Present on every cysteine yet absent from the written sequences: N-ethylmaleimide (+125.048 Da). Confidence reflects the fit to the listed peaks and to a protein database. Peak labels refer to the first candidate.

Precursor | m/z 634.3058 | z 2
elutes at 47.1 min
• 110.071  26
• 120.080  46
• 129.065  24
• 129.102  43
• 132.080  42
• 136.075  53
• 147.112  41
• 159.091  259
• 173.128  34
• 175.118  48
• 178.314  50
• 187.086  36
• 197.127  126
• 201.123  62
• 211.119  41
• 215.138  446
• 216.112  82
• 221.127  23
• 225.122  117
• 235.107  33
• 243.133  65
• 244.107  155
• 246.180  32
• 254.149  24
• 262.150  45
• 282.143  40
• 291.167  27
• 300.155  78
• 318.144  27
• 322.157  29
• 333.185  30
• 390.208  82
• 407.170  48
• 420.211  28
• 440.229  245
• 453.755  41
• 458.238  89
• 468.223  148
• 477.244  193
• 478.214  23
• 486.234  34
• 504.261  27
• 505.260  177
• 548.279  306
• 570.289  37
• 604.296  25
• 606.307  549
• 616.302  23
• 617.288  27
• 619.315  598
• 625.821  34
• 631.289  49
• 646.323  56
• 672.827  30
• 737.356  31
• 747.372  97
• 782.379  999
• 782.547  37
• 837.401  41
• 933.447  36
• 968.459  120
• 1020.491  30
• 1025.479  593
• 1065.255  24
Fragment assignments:
129.065,int(GA)
136.075,immonium Y
159.091,immonium W
175.118,y1
215.138,a2
216.112,int(GW-CO)
225.122,b2-H2O
235.107,int(YA)
243.133,b2
244.107,int(GW)
262.150,y2
282.143,b3-H2O
300.155,b3
333.185,y3
390.208,y4
407.170,int(GWY)
458.238,a4
468.223,b4-H2O
477.244,y5
486.234,b4
548.279,y6
619.315,y7
631.289,b5-H2O
782.379,y8
968.459,y9
1025.479,y10
Assignment: EIGWYAASGASR, secure
Mods: none
Chemical formula: C56H82N16O18
Calculated mass: 1266.5993 Da
Intensity explained: 67%
Bonds covered: 10 of 11
Precursor neutral mass: 1266.597 Da
Order not shown by the fragments: E1-I2

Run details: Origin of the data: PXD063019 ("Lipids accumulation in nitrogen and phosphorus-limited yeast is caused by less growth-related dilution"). The study's record names Yarrowia lipolytica and Rhodotorula toruloides. Sample details: strain: IFO0880; material: cells; method: label-free data-dependent acquisition, Orbitrap Fusion Lumos. Protease: trypsin. Peptides were fragmented with HCD.